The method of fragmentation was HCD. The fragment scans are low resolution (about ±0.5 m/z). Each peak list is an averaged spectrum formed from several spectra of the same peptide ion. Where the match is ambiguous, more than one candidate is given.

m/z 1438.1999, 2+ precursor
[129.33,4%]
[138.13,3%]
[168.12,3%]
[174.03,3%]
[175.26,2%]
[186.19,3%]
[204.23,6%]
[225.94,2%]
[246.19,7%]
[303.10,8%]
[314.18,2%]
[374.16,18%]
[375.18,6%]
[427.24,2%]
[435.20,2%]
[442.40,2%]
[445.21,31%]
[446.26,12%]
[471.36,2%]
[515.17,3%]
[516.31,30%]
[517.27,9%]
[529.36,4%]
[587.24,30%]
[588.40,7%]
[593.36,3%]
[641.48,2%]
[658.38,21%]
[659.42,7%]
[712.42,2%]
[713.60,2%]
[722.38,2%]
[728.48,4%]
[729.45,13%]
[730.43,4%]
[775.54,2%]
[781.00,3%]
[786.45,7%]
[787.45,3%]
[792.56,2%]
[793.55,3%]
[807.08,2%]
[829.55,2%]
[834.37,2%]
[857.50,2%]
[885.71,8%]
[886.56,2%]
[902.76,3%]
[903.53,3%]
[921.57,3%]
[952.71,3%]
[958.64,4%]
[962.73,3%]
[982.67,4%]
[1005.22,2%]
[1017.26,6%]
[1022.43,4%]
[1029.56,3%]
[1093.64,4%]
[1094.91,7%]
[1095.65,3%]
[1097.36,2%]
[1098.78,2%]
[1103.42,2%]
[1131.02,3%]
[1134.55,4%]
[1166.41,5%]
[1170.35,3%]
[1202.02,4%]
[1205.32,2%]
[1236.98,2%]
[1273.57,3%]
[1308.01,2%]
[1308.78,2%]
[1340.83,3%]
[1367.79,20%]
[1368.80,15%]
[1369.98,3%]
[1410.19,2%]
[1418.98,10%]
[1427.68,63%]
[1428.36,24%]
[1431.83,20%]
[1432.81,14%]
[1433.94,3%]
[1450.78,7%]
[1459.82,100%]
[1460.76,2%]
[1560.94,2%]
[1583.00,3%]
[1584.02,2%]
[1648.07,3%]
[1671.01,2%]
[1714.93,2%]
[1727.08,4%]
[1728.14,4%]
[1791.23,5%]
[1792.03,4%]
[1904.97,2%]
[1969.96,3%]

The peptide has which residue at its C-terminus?
That is arginine (R).

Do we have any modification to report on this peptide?
Yes, list oxidation on M25.

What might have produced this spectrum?
MEAAAAAAGVELGSSKPQIATQAEM[Oxidation]AEAR
Est. probability: 99%
Close rivals: -

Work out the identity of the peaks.
246.19 [y2], 314.18 [b3-H2O], 593.36 [y5], 722.38 [y6], 793.55 [y7], 921.57 [y8], 952.71 [y18++], 1017.26 [y19++], 1022.43 [y9], 1093.64 [y10], 1427.68 [b16-NH3], 1431.83 [y13], 1432.81 [y13 isotope]